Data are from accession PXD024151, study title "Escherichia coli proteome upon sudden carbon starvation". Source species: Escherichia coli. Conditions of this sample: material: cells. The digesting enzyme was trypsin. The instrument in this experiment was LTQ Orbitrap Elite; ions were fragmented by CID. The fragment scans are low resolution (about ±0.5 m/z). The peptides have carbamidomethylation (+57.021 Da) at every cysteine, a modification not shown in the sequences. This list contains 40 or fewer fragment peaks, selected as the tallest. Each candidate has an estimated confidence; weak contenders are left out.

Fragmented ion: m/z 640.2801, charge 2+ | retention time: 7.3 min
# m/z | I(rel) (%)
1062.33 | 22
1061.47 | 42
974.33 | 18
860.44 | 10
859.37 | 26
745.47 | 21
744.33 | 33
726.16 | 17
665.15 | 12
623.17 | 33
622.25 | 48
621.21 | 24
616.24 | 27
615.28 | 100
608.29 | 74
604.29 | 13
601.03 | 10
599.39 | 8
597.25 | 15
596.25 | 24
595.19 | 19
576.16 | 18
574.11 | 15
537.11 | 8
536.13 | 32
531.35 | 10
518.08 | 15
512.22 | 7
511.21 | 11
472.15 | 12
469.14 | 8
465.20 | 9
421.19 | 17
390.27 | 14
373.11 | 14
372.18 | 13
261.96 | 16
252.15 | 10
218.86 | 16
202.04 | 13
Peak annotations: y2 at 261.96, y3 at 390.27, y5 at 615.28, y6 at 744.33, y7 at 859.37, y8 at 974.33, y9 at 1061.47, y9(2+) at 531.35, b2 at 218.86, b4 at 421.19, b5 at 536.13, b6 at 665.15, y3-H2O at 372.18, y3-NH3 or y6(2+) at 373.11, b5-H2O or y4 at 518.08, b5 13C at 537.11, y5 13C at 616.24, y7 13C at 860.44, y9 13C at 1062.33
Assignment: AM(ox)SDDEPKQDK
Reliability: 99%
Modifications: oxidation on M2
Chemical formula: C50H82N14O23S
Theoretical neutral mass: 1278.5398 Da
Precursor mass error: +4.6 ppm
Share of listed intensity explained: 52%
Backbone bonds with an ion: 7 of 10
Protein: Sec-independent protein translocase protein TatA (tatA, P69430)
Location: 42-52
Measured neutral mass: 1278.546 Da